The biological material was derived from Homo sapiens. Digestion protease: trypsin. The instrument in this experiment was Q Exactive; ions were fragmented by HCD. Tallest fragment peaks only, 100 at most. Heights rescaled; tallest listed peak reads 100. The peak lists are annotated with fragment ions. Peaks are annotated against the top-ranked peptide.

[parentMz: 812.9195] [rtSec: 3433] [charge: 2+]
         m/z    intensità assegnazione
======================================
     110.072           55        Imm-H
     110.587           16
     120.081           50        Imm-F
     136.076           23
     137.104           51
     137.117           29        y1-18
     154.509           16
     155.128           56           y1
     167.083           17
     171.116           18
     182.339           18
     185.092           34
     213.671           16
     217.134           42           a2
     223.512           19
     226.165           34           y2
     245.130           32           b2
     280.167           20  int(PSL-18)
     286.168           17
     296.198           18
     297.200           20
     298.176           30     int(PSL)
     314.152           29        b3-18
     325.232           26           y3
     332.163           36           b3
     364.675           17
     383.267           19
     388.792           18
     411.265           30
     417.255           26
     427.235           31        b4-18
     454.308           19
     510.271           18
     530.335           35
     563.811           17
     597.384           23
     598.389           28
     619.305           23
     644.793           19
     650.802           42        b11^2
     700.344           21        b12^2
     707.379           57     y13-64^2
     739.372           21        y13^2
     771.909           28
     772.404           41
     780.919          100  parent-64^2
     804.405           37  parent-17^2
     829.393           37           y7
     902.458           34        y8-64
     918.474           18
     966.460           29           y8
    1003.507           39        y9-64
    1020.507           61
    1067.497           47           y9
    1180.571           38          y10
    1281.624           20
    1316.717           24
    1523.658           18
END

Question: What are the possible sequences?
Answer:
* FPSLLTHNENM[Oxidation]VAK[Label:13C(6)15N(2)] (99%)

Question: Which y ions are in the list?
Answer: y1, y2, y3, y7, y8, y9, y10 and y13.

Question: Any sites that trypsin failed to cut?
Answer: Count: 0.

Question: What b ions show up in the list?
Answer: b2, b3, b11 and b12.